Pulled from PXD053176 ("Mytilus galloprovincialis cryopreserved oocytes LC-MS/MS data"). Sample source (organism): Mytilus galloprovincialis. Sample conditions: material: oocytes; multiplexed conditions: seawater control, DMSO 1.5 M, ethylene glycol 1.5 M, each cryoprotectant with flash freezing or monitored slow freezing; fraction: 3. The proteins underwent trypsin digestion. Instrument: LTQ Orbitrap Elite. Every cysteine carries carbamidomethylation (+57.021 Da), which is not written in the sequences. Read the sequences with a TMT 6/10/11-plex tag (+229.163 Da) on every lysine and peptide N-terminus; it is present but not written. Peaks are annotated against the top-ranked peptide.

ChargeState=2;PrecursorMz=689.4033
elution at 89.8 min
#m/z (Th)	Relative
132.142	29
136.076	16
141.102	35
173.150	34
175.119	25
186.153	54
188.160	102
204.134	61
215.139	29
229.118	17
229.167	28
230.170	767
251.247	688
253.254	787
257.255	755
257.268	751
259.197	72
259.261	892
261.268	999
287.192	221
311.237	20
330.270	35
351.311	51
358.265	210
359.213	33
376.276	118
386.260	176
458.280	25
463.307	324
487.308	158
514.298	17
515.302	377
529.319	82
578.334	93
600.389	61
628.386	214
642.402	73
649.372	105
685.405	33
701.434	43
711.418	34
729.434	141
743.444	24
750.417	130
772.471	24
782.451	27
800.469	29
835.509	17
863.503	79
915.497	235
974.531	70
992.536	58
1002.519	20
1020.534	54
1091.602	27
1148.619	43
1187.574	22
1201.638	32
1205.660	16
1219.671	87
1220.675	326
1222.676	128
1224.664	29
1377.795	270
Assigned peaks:
376.276,y1 +K
463.307,y2 +S
578.334,y3 +N(deam)
649.372,y4 +A
750.417,y5 +T
863.503,y6 +L
992.536,y7 +E
287.192,b1 +G
386.260,b2 +V
515.302,b3 +E
628.386,b4 +L
729.434,b5 +T
800.469,b6 +A
915.497,b7 +N(deam)
974.531,y7-H2O
711.418,b5-H2O
259.197,a1
358.265,a2
487.308,a3
600.389,a4
701.434,a5
772.471,a6
1377.795,parent
230.170,whole tag
Sequences that fit:
1) GVELTAN(deam)SK	confident
Elemental formula: C54[13C]8H106N12[15N]2O20
Theoretical neutral mass: 1376.7917 Da
Mass error: +0.3 ppm
Explained intensity: 38%
Cleavages seen: 8 of 8
Protein match: Peroxisomal bifunctional enzyme (MGAL_10B016883, A0A8B6C3S0)
Position in protein: 541-549
Organism: Mytilus galloprovincialis
Order not fixed by the main ion series: none